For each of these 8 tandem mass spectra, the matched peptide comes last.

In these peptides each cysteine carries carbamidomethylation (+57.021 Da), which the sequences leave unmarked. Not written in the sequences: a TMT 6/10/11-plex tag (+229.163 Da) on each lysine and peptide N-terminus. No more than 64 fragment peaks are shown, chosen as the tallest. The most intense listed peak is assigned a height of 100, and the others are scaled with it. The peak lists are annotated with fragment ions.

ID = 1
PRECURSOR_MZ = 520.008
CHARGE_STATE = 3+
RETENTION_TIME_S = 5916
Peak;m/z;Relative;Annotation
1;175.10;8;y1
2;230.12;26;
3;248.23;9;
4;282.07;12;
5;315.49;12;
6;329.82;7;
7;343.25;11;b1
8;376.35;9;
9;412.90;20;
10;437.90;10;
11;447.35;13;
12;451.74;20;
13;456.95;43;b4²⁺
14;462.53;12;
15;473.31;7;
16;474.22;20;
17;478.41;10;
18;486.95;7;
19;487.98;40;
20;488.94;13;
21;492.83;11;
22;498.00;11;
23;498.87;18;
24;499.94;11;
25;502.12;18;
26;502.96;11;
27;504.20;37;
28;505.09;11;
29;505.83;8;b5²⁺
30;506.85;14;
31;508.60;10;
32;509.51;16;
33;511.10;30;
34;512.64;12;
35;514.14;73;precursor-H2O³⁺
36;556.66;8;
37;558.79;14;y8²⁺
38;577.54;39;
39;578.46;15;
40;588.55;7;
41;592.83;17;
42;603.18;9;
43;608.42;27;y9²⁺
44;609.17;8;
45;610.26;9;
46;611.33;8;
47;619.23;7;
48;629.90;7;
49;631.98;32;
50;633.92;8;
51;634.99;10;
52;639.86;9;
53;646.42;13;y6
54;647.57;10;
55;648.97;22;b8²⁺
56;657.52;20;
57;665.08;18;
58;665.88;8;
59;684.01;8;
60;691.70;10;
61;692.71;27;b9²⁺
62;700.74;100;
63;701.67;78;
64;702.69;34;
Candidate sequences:
  IVIKPSSLSR (prob. 99%)

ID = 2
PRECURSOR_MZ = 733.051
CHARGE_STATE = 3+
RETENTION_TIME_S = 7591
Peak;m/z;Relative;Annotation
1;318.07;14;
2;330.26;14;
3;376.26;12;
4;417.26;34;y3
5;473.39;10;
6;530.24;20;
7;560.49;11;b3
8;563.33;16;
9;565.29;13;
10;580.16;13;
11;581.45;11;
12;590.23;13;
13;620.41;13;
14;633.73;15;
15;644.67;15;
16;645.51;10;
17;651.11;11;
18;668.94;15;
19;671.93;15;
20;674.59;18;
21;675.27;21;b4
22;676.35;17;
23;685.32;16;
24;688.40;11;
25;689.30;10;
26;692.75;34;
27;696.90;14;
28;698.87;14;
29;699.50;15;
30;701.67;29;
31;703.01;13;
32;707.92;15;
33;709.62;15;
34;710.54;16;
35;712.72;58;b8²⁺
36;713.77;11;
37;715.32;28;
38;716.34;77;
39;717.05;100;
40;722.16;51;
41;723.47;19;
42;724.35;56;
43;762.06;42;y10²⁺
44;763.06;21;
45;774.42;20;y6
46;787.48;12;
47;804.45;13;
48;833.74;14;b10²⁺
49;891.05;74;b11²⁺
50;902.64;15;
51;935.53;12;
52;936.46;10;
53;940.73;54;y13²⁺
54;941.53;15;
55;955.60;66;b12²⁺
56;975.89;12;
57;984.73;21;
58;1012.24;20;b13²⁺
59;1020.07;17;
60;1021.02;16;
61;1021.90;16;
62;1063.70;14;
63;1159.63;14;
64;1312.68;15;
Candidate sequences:
  SENDYLKDELDELR (prob. 99%)

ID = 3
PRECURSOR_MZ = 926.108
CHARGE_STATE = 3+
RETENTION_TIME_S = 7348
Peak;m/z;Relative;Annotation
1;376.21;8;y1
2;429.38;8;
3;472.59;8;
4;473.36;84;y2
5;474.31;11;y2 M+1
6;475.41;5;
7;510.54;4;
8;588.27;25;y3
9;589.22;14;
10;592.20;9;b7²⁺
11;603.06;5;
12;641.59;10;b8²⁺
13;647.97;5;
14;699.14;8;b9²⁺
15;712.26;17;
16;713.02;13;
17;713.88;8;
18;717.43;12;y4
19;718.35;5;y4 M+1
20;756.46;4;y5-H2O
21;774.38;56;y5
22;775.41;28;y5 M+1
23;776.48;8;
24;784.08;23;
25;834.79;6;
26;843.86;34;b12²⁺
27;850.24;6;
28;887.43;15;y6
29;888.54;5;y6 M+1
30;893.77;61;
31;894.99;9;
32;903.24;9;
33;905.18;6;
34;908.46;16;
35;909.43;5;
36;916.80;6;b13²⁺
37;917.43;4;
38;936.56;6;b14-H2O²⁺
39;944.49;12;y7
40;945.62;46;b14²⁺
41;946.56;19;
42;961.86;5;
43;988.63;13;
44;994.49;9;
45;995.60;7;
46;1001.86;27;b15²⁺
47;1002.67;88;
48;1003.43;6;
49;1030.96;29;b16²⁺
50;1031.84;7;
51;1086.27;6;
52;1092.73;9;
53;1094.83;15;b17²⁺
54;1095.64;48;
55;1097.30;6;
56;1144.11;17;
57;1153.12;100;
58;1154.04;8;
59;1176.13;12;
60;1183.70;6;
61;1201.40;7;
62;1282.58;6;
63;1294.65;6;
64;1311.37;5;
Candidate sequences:
  HDYNYPYVDSSDFGLGEDPK (prob. 99%)

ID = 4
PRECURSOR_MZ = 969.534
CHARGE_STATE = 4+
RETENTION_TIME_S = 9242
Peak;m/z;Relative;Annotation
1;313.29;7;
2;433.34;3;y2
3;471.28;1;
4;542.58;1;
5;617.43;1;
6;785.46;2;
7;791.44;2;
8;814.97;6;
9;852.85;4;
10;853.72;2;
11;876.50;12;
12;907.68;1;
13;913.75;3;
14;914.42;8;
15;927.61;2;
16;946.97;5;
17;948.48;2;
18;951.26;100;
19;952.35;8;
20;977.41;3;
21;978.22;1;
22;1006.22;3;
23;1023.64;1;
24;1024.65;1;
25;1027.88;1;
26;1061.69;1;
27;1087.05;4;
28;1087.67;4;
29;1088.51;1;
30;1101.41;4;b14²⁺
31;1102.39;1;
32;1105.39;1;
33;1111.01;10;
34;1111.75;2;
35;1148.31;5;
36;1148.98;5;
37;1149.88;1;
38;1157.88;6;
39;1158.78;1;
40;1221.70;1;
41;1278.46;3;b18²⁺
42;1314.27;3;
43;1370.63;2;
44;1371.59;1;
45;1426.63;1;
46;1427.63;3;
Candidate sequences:
  NKDQEVNFQEYVTFLGALALIYNEALKG (prob. 90%)

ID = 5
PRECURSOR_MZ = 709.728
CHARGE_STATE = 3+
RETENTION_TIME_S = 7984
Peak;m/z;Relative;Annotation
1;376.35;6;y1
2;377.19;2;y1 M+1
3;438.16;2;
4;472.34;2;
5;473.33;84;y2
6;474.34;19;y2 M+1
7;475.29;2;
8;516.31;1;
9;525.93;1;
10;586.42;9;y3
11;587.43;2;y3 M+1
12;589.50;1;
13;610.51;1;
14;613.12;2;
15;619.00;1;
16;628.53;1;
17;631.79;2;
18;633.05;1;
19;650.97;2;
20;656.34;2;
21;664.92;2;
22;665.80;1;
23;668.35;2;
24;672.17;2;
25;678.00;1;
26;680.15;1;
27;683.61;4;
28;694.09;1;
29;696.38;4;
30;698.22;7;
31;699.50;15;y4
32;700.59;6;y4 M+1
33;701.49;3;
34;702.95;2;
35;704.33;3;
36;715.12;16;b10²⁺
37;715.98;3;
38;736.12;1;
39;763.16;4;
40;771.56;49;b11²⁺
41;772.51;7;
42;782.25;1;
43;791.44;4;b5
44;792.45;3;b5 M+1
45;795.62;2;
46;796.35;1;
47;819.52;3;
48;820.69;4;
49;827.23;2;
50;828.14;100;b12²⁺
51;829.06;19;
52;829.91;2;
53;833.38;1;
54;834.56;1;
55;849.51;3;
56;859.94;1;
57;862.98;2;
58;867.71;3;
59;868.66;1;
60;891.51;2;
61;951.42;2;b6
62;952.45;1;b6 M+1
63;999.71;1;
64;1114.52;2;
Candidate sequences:
  ASQQFCYTNVLIPK (prob. 99%)

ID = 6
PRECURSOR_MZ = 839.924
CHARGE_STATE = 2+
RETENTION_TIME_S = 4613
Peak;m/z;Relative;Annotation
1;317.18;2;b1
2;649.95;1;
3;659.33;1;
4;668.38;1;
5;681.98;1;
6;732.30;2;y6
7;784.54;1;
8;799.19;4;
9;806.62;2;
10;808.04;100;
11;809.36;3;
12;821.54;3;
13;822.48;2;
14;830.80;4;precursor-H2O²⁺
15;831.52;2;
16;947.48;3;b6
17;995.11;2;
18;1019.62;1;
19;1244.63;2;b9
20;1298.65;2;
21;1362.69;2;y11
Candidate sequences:
  SPQNQYPAELM[+15.9949]R (prob. 90%)

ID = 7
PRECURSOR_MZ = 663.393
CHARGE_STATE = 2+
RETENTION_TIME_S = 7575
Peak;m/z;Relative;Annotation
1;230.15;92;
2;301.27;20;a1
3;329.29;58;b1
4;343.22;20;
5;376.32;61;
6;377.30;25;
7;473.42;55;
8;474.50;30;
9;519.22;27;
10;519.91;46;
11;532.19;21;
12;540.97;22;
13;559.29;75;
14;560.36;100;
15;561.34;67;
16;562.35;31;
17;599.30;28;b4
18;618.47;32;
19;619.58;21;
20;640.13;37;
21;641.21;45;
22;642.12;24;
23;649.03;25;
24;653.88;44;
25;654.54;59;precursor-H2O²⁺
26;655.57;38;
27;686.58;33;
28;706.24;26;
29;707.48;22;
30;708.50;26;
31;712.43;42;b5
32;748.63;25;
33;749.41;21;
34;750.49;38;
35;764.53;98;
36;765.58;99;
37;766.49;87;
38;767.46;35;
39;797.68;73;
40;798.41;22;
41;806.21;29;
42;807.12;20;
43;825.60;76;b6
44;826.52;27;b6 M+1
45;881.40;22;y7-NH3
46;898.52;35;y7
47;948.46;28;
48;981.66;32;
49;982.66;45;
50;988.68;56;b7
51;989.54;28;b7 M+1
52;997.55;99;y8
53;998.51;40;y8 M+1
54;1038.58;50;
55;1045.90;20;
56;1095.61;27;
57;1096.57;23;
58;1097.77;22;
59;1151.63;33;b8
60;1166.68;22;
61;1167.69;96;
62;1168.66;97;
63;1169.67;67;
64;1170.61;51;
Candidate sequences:
  VVGNLLYYR (prob. 90%)

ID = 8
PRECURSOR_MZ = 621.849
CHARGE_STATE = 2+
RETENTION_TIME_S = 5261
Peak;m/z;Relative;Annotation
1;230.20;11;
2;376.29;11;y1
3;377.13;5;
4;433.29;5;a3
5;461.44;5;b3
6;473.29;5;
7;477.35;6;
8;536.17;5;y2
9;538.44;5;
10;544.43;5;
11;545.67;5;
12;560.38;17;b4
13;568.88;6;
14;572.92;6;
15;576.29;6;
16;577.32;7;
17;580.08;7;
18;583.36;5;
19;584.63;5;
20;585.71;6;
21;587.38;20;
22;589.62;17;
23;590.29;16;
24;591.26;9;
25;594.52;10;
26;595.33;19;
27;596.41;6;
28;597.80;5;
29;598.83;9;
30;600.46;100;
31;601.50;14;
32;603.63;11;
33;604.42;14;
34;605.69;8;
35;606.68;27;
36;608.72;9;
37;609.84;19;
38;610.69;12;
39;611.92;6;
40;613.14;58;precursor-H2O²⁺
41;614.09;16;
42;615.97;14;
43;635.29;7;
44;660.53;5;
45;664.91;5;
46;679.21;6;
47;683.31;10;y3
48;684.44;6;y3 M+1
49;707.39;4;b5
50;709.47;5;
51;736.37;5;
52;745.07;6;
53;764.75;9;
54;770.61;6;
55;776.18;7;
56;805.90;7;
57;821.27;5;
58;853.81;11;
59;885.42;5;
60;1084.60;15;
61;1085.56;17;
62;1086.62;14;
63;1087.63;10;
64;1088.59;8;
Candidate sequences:
  GSSVFCK (prob. 90%)

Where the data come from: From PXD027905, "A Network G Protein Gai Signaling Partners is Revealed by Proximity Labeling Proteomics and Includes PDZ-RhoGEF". Source species: Homo sapiens. Digest: trypsin. Acquisition: CID on Orbitrap Fusion. Expect fragment mass errors of up to 0.5 m/z.